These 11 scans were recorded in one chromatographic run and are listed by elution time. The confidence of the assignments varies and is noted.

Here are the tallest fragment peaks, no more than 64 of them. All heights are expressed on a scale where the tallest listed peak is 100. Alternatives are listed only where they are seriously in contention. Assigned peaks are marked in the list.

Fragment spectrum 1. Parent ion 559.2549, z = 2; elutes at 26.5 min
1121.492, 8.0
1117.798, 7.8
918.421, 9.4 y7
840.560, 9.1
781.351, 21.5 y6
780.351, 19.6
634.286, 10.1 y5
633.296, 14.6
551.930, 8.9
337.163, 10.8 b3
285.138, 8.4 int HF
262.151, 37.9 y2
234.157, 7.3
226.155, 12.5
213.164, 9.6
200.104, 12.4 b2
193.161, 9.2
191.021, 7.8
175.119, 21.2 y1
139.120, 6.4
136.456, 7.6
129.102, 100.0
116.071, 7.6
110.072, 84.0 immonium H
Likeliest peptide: AQHFQEN[Deamidated]SR
Estimated probability: 98%
Chemical formula: C46H68N16O17 | Theoretical neutral mass: 1116.4948 Da | Taxon: Homo sapiens | Residues the ladder does not order: A1-Q2, Q5-N7

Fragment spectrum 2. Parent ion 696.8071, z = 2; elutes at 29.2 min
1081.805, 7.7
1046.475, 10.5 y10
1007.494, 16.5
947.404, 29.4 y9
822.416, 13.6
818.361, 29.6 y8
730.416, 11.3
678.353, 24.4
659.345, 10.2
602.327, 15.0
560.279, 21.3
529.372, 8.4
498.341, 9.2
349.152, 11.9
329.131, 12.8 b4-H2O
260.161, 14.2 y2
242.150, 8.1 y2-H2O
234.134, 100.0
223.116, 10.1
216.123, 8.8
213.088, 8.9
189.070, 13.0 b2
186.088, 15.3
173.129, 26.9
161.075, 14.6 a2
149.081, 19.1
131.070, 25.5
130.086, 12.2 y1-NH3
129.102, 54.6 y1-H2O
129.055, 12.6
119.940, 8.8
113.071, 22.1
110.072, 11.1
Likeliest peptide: GMGTVEGGDQSNP[Oxidation]K
Estimated probability: 40%

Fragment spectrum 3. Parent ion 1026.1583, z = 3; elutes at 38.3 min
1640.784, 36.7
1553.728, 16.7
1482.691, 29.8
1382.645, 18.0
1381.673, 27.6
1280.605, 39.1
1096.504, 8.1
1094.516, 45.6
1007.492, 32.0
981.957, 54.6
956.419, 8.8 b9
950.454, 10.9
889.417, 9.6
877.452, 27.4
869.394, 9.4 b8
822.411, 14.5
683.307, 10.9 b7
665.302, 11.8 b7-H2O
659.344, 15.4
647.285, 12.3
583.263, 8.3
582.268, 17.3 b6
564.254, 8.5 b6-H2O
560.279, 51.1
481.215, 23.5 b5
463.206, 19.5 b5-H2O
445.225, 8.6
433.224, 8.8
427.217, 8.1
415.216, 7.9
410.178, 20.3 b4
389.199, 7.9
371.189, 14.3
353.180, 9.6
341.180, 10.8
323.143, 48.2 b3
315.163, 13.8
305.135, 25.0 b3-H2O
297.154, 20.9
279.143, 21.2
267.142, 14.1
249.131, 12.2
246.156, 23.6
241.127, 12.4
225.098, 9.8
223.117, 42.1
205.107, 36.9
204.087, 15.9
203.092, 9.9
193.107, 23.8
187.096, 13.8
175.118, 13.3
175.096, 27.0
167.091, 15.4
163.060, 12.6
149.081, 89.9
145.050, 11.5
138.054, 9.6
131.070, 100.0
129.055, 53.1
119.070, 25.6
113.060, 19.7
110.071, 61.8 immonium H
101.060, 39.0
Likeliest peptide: NAHSATTWSGQYVGGAEARINTQWLLTSG
Estimated probability: 90%
Chemical formula: C134H202N40O44 | Theoretical neutral mass: 3075.4799 Da | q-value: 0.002 | Taxon: Streptomyces avidinii | Termini: one end was not made by the enzyme | Residues the ladder does not order: N1-H3, G10-G29

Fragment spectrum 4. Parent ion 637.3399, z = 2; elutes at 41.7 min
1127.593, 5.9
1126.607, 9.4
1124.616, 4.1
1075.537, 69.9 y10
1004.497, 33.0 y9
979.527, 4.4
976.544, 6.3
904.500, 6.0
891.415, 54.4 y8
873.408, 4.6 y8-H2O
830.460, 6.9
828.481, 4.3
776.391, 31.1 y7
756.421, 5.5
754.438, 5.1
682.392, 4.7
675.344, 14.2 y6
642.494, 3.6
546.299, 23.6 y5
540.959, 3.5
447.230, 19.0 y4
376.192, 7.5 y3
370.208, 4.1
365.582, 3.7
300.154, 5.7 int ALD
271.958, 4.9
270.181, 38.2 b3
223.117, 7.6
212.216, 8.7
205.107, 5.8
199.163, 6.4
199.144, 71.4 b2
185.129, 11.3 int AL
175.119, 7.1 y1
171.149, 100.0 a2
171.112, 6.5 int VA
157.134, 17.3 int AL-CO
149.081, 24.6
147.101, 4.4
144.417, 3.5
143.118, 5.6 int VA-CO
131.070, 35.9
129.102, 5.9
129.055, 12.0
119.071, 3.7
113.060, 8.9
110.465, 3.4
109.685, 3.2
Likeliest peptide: VVALDTEVASNR
Estimated probability: 99%
Chemical formula: C53H92N16O20 | Theoretical neutral mass: 1272.6674 Da | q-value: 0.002 | Taxon: Homo sapiens | Termini: one end was not made by the enzyme | Residues the ladder does not order: S10-N11

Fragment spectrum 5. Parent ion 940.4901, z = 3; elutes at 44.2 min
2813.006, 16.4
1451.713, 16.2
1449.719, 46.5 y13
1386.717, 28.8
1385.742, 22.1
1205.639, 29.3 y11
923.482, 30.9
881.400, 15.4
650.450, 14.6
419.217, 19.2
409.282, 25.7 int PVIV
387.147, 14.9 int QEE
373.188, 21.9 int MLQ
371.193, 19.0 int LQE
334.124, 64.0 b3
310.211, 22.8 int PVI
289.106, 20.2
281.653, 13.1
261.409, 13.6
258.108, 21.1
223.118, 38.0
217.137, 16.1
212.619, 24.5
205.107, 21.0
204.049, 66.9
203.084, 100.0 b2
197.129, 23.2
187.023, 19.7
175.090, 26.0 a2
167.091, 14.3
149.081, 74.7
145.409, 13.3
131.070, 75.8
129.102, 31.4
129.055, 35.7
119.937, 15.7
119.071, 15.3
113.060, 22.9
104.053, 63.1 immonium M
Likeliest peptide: MAMLQEEPVIVKPM[Oxidation]PGKPNTQNPPR via the M+1 peak
Estimated probability: 55%

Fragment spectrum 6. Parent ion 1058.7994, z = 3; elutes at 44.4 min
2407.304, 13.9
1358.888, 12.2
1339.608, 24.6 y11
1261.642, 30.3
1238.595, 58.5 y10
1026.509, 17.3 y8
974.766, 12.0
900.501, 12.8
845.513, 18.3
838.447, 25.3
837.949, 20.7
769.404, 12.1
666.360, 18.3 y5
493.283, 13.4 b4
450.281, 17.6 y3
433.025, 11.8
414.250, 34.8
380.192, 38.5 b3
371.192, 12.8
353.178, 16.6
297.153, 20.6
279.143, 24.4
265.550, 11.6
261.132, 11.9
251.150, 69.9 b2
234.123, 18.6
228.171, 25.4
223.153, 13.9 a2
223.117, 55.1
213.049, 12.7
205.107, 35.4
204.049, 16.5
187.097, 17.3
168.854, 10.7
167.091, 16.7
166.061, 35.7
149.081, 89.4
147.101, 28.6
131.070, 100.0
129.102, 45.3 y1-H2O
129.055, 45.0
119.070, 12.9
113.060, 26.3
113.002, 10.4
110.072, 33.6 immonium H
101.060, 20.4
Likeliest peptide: IHELSSDDYSTEEEAQTPDC[Carbamidomethyl]SITDFRK via the M+1 peak
Estimated probability: 90%
Chemical formula: C132H201N35O54S | Theoretical neutral mass: 3172.3779 Da | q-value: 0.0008 | Taxon: Homo sapiens | Residues the ladder does not order: I1-H2, S5-Q16, P18-D19, C20-I22, T23-D24, F25-K27

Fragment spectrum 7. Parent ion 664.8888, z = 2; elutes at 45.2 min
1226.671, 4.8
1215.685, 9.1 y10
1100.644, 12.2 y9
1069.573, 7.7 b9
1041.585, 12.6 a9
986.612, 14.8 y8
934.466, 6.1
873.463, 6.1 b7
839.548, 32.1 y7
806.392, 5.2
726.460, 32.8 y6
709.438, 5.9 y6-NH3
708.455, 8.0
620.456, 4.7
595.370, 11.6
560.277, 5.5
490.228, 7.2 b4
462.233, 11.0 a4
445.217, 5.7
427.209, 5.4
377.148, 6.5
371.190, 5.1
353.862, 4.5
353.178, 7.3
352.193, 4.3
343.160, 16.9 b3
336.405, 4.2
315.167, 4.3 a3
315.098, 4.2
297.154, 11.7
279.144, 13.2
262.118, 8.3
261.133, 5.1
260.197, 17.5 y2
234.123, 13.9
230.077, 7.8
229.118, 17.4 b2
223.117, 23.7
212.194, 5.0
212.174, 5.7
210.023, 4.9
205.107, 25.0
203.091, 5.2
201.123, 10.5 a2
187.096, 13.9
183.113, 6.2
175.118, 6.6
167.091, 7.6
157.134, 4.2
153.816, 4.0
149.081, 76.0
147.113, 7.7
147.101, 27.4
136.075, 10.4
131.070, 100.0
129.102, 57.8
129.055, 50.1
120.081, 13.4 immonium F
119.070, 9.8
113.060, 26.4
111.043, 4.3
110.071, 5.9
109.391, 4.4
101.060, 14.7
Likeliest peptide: LDNFINRPVKL
Estimated probability: 99%
Chemical formula: C61H101N17O16 | Theoretical neutral mass: 1327.7612 Da | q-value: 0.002 | Taxon: Escherichia coli | Termini: one end was not made by the enzyme | Residues the ladder does not order: N6-R7, P8-V9, K10-L11

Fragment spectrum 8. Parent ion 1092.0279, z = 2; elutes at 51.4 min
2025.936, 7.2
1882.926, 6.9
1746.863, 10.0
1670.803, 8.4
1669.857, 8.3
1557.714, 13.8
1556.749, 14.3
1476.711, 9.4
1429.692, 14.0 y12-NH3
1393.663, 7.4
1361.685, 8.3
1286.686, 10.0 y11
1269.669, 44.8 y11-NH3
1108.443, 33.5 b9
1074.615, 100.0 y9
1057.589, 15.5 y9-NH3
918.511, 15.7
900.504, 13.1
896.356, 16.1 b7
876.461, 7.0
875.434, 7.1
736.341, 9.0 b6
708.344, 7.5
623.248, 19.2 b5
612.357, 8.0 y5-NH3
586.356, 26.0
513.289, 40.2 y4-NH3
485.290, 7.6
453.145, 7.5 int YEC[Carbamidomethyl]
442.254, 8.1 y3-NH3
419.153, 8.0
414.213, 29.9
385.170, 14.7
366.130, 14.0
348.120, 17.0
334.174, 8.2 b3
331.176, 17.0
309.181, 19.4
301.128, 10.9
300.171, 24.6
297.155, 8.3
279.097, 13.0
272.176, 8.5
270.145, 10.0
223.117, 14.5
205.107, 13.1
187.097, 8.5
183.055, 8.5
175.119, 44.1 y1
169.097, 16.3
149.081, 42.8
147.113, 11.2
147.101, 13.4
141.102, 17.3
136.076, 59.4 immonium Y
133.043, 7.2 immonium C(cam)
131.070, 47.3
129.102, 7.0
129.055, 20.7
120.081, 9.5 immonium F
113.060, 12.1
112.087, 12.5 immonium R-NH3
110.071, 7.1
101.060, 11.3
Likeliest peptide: IGYEC[Carbamidomethyl]LC[Carbamidomethyl]PDGFQLVAQRR via the M+1 peak
Estimated probability: 90%
Chemical formula: C94H148N28O28S2 | Theoretical neutral mass: 2181.0459 Da | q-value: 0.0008 | Taxon: Homo sapiens | Residues the ladder does not order: I1-Y3, E4-C5, P8-D9, G10-R17

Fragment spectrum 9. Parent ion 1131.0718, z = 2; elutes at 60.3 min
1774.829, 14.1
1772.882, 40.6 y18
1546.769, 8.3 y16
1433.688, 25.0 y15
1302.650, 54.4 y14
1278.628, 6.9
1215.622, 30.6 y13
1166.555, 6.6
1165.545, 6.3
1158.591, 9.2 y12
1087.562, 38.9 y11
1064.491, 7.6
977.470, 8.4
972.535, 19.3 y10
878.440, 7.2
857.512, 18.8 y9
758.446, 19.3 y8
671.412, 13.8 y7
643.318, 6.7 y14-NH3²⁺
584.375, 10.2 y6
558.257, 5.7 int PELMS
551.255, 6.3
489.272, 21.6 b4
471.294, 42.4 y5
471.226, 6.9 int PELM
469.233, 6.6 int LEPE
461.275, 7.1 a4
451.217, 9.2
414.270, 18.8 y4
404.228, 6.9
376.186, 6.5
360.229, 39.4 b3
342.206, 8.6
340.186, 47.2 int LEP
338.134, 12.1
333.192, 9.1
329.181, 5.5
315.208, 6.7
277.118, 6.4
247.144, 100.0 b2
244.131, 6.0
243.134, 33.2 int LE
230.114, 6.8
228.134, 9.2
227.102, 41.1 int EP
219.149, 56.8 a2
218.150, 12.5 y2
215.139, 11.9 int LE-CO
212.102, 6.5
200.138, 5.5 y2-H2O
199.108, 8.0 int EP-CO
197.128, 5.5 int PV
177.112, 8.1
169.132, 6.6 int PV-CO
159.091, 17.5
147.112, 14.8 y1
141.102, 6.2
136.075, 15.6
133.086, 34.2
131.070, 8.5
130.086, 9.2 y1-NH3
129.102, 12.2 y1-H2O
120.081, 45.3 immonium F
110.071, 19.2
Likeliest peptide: FVLEPELMSGAN[Deamidated]DVSSLGPVAK
Estimated probability: 99%
Chemical formula: C100H161N23O34S | Theoretical neutral mass: 2260.1297 Da | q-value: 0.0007 | Taxon: Homo sapiens | Residues the ladder does not order: F1-V2, P5-E6, P19-V20

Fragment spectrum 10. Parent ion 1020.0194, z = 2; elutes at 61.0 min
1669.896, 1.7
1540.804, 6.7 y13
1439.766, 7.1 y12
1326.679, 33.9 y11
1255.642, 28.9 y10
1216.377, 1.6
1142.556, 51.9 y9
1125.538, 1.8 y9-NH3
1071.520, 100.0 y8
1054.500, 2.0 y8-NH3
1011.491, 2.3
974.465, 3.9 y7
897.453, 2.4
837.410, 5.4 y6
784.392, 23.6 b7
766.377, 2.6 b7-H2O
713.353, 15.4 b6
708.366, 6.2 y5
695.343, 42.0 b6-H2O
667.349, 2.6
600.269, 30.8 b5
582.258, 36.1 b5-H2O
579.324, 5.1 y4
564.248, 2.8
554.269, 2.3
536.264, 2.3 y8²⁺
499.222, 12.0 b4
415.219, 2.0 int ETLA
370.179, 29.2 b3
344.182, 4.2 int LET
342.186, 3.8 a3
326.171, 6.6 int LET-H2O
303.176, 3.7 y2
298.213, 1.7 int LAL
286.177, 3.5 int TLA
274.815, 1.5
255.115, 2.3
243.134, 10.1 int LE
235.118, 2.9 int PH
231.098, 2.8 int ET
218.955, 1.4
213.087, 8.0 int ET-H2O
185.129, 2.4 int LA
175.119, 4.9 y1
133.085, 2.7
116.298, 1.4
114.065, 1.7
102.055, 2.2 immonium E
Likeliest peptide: C[Pyro-carbamidomethyl]LLETLALAPHEEYIQR
Estimated probability: 70%

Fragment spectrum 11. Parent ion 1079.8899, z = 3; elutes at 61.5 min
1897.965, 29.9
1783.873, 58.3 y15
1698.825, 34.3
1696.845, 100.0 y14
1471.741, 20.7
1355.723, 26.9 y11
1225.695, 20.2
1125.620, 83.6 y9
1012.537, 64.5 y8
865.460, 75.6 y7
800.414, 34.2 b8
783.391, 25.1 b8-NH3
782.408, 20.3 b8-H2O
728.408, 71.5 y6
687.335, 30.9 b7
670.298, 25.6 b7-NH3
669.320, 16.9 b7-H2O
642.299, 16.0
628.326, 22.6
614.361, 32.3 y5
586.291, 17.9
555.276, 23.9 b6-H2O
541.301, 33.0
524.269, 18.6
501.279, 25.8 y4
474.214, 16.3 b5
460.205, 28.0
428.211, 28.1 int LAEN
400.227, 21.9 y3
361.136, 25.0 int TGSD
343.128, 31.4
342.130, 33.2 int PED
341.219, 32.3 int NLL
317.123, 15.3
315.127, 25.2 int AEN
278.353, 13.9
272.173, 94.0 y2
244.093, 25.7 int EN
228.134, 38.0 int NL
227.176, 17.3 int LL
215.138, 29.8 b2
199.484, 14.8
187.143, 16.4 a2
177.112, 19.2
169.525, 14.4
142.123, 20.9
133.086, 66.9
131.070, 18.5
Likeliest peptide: LTGSDVNLLAENLLSPEDMVLFHNLTQPR via the M+1 peak
Estimated probability: 75%
Runners-up: LTGSDVNLLAEN[Deamidated]LLSPEDMVLFHNLTQPR (confidence 25%)
Deamidation and a 13C precursor both add about 1 Da.
Taxon: Homo sapiens

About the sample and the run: Origin (species): Homo sapiens. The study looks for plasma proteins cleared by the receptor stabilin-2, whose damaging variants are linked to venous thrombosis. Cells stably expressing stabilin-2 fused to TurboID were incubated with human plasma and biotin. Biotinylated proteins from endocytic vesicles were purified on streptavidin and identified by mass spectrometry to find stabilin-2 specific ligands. Recorded for this sample: material: cultured cells incubated with human plasma; treatment: human plasma and biotin (TurboID proximity labeling); extract: streptavidin pull-down of biotinylated proteins. Proteins were proteolysed with trypsin. MS/MS on Q Exactive, fragmentation by HCD.